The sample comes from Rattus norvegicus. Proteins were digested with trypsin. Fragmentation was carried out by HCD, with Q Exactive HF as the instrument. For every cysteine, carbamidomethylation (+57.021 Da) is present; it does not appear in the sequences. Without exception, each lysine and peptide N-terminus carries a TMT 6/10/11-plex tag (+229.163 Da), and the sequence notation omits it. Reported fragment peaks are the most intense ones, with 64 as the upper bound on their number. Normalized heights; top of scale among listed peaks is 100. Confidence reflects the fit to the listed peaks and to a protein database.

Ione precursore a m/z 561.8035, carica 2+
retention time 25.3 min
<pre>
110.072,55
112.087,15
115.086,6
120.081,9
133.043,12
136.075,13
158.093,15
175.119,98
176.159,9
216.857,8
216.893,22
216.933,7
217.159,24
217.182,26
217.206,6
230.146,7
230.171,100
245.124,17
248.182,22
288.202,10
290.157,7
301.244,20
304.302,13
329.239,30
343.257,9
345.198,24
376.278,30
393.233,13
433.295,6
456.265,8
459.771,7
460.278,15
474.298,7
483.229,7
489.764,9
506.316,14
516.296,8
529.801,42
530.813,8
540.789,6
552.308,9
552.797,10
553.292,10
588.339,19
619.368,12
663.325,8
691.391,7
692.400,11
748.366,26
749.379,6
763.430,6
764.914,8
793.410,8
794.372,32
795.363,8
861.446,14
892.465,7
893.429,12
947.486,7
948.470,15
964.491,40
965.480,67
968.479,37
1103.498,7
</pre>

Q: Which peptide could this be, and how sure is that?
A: VMQCLSR
Confidence: 99%
Other candidates: none

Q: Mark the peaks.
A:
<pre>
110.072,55 [?]
112.087,15 [imm. R-NH3]
115.086,6 [?]
120.081,9 [?]
133.043,12 [imm. C(cam)]
136.075,13 [?]
158.093,15 [y1-NH3]
175.119,98 [y1]
176.159,9 [?]
216.857,8 [?]
216.893,22 [?]
216.933,7 [?]
217.159,24 [?]
217.182,26 [?]
217.206,6 [?]
230.146,7 [?]
230.171,100 [whole tag]
245.124,17 [y2-NH3]
248.182,22 [?]
288.202,10 [?]
290.157,7 [?]
301.244,20 [a1]
304.302,13 [?]
329.239,30 [b1]
343.257,9 [?]
345.198,24 [?]
376.278,30 [?]
393.233,13 [?]
433.295,6 [?]
456.265,8 [?]
459.771,7 [?]
460.278,15 [b2]
474.298,7 [?]
483.229,7 [?]
489.764,9 [?]
506.316,14 [?]
516.296,8 [?]
529.801,42 [?]
530.813,8 [?]
540.789,6 [?]
552.308,9 [?]
552.797,10 [prec-H2O^2+]
553.292,10 [prec-NH3^2+]
588.339,19 [b3]
619.368,12 [?]
663.325,8 [y5]
691.391,7 [?]
692.400,11 [?]
748.366,26 [b4]
749.379,6 [?]
763.430,6 [?]
764.914,8 [?]
793.410,8 [?]
794.372,32 [y6]
795.363,8 [?]
861.446,14 [b5]
892.465,7 [?]
893.429,12 [?]
947.486,7 [?]
948.470,15 [b6]
964.491,40 [?]
965.480,67 [?]
968.479,37 [?]
1103.498,7 [?]
</pre>

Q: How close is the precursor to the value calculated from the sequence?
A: The mass error is +3.2 ppm, as the calculated m/z is 561.8017.

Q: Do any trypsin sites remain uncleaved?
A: It has none.

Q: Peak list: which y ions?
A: y1, y5 and y6.